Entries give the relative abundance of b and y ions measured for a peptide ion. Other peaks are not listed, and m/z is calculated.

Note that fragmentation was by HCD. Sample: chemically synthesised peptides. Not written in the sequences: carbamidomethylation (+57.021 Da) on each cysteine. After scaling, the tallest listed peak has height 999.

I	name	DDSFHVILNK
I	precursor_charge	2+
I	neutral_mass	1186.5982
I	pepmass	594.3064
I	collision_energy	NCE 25
ProductMz,RelativeIntensity,Annotation
479.279,999,y8++
814.373,821,b7
701.289,678,b6
723.451,671,y6
536.793,617,y9++
927.457,604,b8
261.156,589,y2
586.392,519,y5
602.221,482,b5
487.324,472,y4
374.240,457,y3
147.113,406,y1
1041.500,349,b9
362.229,311,y6++
318.093,294,b3
435.763,263,y7++
231.061,216,b2
870.520,166,y7
957.552,138,y8
465.162,21,b4
1072.579,20,y9
407.690,18,b7++
521.254,18,b9++

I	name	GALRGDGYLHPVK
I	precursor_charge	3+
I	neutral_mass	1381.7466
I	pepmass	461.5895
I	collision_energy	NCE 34
ProductMz,RelativeIntensity,Annotation
343.234,999,y3
147.113,813,y1
790.384,496,b8
903.468,464,b9
627.321,369,b7
570.299,332,b6
627.851,319,y11++
520.767,281,b10++
240.650,223,y4++
129.066,210,b2
480.293,183,y4
593.377,167,y5
246.181,152,y2
569.294,144,b11++
297.192,83,y5++
1040.527,67,b10
242.150,59,b3

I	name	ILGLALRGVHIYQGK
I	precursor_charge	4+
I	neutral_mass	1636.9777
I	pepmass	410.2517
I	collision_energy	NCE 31
ProductMz,RelativeIntensity,Annotation
471.277,999,y13+++
706.412,997,y13++
621.359,787,y11++
508.972,519,y14+++
495.256,466,y4
608.340,341,y5
585.841,225,y10++
373.203,208,y6++
204.134,204,y2
452.270,190,y12+++
677.901,187,y12++
332.193,153,y3
147.113,146,y1
227.175,120,b2
745.399,90,y6
515.830,73,b10++
284.197,55,b3
414.575,47,y11+++
529.299,45,y9++
304.674,27,y5++

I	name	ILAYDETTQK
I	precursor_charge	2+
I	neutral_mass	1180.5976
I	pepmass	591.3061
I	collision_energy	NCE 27
ProductMz,RelativeIntensity,Annotation
955.437,999,y8
227.175,589,b2
884.400,293,y7
721.336,175,y6
298.213,147,b3
1068.521,144,y9
606.309,64,y5
477.267,45,y4
534.764,41,y9++
376.219,41,y3
442.703,24,y7++
275.171,22,y2
147.113,20,y1
478.222,17,y8++
576.303,7,b5
461.276,6,b4
1035.499,2,b9
806.393,2,b7

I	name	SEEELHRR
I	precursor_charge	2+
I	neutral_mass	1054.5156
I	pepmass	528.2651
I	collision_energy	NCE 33
ProductMz,RelativeIntensity,Annotation
175.119,999,y1
420.228,601,y6++
355.706,309,y5++
291.185,258,y4++
217.082,247,b2
881.411,206,b7
346.124,109,b3

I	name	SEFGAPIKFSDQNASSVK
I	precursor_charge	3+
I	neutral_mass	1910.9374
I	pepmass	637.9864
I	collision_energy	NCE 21
ProductMz,RelativeIntensity,Annotation
848.439,999,y16++
710.875,820,y13++
217.082,685,b2
774.904,561,y15++
492.209,146,b5
364.150,119,b3
746.394,119,y14++
733.384,52,y7
605.807,48,y11++
421.172,40,b4
605.325,34,y6
491.282,21,y5
1082.511,19,y10
420.245,18,y4
935.443,17,y9
662.349,15,y12++
147.113,14,y1
590.288,10,b11++
367.196,9,y7++
424.709,8,y8++
541.759,8,y10++
468.225,8,y9++
654.317,8,b12++
246.181,7,y2
333.213,7,y3
532.774,7,b10++
830.441,6,b8
589.262,6,b6
912.960,6,y17++
977.509,5,b9
1210.606,5,y11
1179.568,5,b11
489.258,4,b9++
415.724,3,b8++
790.373,3,b15++
303.166,2,y6++
1064.541,2,b10
883.423,2,b17++

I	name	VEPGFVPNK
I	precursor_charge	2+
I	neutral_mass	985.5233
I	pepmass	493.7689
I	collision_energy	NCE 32
ProductMz,RelativeIntensity,Annotation
379.713,999,y7++
358.208,626,y3
758.420,430,y7
229.118,250,b2
661.367,241,y6
457.277,84,y4
604.345,71,y5
147.113,44,y1
261.156,33,y2
887.462,4,y8
530.261,4,b5

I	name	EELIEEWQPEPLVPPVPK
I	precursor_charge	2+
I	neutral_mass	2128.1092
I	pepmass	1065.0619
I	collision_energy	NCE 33
ProductMz,RelativeIntensity,Annotation
537.340,999,y5
1072.640,237,y10
372.177,190,b3
259.092,182,b2
244.166,104,y2
846.545,76,y8
485.261,61,b4
743.346,39,b6
1386.778,37,y12
614.303,32,b5
636.408,31,y6
1057.484,31,b8
929.425,28,b7
440.287,25,y4
1200.699,23,y11
1515.821,20,y13
147.113,13,y1
1644.863,13,y14
343.234,9,y3

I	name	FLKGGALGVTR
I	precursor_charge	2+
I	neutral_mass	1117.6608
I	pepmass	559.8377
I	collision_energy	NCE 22
ProductMz,RelativeIntensity,Annotation
429.761,999,y9++
730.421,546,y8
858.516,187,y9
486.303,114,y10++
261.160,106,b2
673.399,74,y7
389.255,62,b3
432.257,53,y4
545.341,52,y5
446.276,40,b4
687.419,34,b7
574.335,30,b6
616.378,27,y6
175.119,21,y1
503.298,18,b5
276.167,17,y2
843.509,11,b9
375.235,5,y3

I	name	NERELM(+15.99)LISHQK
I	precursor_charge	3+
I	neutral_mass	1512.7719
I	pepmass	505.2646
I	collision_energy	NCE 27
ProductMz,RelativeIntensity,Annotation
499.262,999,y4
612.346,440,y5
395.182,409,b6++
725.430,346,y6
789.356,294,b6
642.321,277,b5
902.440,254,b7
635.850,171,y10++
451.724,127,b7++
275.171,113,y2
412.230,100,y3
700.372,98,y11++
306.677,90,y5++
529.237,88,b4
321.664,79,b5++
436.737,78,y7++
684.340,77,b11++
147.113,64,y1
872.466,48,y7
620.311,41,b10++
363.219,40,y6++
493.279,39,y8++
244.093,35,b2
250.135,27,y4++
1015.524,24,b8
265.122,22,b4++
1102.556,21,b9
551.782,19,b9++
508.266,19,b8++
400.194,14,b3
206.619,8,y3++

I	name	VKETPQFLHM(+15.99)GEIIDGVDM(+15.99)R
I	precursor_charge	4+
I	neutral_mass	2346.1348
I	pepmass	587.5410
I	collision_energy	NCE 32
ProductMz,RelativeIntensity,Annotation
707.331,999,y18+++
707.345,999,b12++
708.298,828,y6
763.887,604,b13++
437.181,538,y3
593.271,463,y5
322.154,331,y2
228.171,126,b2
458.261,99,b4
536.250,82,y4
821.382,78,y7
357.213,67,b3
642.824,63,b11++
830.441,57,b7
614.313,51,b10++
943.525,50,b8
354.653,31,y6++
268.628,28,y4++
175.119,28,y1
906.453,26,b16++
540.795,25,b9++
1080.584,24,b9
820.429,24,b14++
683.372,23,b6
342.190,19,b6++

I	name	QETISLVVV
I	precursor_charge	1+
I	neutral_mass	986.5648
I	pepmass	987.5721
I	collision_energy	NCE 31
ProductMz,RelativeIntensity,Annotation
359.156,999,b3
258.108,949,b2
559.272,405,b5
472.240,299,b4
672.356,244,b6
771.425,174,b7
217.155,150,y2

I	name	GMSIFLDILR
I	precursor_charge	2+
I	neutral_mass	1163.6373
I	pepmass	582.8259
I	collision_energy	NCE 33
ProductMz,RelativeIntensity,Annotation
776.466,999,y6
629.398,204,y5
976.583,181,y8
276.101,180,b3
401.287,118,y3
189.069,116,b2
516.314,111,y4
175.119,67,y1
889.551,63,y7
288.203,16,y2
389.185,14,b4
388.737,11,y6++
536.254,7,b5

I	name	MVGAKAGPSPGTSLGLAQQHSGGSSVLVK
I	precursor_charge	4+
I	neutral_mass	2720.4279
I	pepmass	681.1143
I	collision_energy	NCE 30
ProductMz,RelativeIntensity,Annotation
734.399,999,y15++
231.116,595,b2
799.413,507,b9
833.473,483,y9
970.532,464,y10
834.457,429,y17++
649.347,400,y13++
246.181,397,y2
147.113,384,y1
831.114,329,y27+++
962.018,320,y20++
790.941,295,y16++
953.487,275,b11
746.441,218,y8
1082.572,211,y23++
359.265,206,y3
913.492,187,y19++
1054.535,180,b12
1054.061,171,y22++
705.889,166,y14++
1098.590,131,y11
641.681,128,y20+++
485.769,126,y10++
288.138,115,b3
876.459,113,b19++
615.328,111,b7
884.981,103,y18++
359.175,98,b4
1297.686,86,y13
558.307,84,b6
527.771,81,b12++
678.346,78,b22+++
613.828,76,y12++
659.339,73,b21+++
788.427,68,y25+++
812.430,66,b18++
1118.090,66,y24++
1467.791,57,y15
1226.649,55,y12
689.419,52,y7
864.136,51,y28+++
477.247,47,b11++
712.381,45,b8
609.330,44,y19+++
590.323,39,y18+++